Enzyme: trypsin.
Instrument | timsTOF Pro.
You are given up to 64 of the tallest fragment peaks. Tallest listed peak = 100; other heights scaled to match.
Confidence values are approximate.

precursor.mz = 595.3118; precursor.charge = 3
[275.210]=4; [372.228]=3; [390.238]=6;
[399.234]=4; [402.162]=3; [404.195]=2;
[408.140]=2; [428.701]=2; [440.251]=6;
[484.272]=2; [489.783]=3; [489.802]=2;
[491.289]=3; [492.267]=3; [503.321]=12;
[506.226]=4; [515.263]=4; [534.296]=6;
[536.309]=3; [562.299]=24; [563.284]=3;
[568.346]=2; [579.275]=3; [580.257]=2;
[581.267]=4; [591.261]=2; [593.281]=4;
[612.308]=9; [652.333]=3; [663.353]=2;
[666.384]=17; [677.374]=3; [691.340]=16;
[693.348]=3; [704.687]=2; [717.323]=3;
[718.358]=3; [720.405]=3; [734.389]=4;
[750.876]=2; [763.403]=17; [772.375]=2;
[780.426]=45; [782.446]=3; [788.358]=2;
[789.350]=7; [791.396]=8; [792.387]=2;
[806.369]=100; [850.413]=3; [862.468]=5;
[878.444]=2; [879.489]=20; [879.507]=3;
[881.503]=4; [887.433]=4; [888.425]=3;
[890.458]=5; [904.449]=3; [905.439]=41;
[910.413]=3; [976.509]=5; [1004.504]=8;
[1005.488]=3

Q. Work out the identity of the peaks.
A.
275.210  y2 +KK
390.238  y3 +D
503.321  y4 +L
666.384  y5 +Y
780.426  y6 +N
879.489  y7 +V
440.251  y7^2
489.783  y8^2 +V
693.348  y11^2 +YED
399.234  b3 +REL
562.299  b4 +Y
691.340  b5 +E
806.369  b6 +D
905.439  b7 +V
1004.504  b8 +V
372.228  y3-H2O
763.403  y6-NH3
862.468  y7-NH3
788.358  b6-H2O
789.350  b6-NH3
887.433  b7-H2O
888.425  b7-NH3
976.509  a8
408.140  int YED
506.226  int NYLD

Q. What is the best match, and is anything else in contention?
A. RELYEDVVNYLDKK
Certainty: 0.99

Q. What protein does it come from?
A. beta-mannosidase (BJG266_LOCUS3283, A0A813QEU1, Adineta steineri), residues 136 to 149 (other genes whose proteins hold it: 1).